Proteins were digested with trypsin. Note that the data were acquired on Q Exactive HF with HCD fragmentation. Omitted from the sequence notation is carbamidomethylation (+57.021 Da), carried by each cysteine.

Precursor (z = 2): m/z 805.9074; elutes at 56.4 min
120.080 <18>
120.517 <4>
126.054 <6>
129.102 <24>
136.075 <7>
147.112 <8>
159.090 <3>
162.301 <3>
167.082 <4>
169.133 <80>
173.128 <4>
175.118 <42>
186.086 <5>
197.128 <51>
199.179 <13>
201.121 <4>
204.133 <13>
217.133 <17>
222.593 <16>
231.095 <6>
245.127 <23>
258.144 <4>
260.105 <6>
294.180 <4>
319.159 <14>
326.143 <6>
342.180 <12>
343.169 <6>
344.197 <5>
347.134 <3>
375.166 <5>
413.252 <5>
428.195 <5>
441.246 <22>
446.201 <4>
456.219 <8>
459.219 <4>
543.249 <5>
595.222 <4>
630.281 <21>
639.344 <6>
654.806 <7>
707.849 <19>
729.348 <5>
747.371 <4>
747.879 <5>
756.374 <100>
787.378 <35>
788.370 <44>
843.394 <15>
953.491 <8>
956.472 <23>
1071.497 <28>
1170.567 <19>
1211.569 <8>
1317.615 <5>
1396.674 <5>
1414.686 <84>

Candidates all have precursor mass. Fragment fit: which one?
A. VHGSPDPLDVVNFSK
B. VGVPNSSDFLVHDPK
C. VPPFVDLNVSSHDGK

VPPFVDLNVSSHDGK, labeled C. Ion matches (b and y): 2 for A, 2 for B and 17 for C.

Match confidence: confident
Peak annotations: 120.080 [immonium F]; 129.102 [y1-H2O]; 147.112 [y1]; 169.133 [a2]; 197.128 [b2]; 204.133 [y2]; 217.133 [PF-CO internal]; 245.127 [PF internal]; 294.180 [b3]; 319.159 [y3]; 342.180 [PPF internal]; 344.197 [PFV internal]; 413.252 [a4]; 441.246 [b4]; 456.219 [y4]; 459.219 [PFVD internal]; 543.249 [y5]; 630.281 [y6]; 707.849 [y13(2+)]; 729.348 [y7]; 747.371 [y14-H2O(2+)]; 747.879 [y14-H2O(2+) iso1]; 756.374 [y14(2+)]; 843.394 [y8]; 956.472 [y9]; 1071.497 [y10]; 1170.567 [y11]; 1396.674 [y13-H2O]; 1414.686 [y13]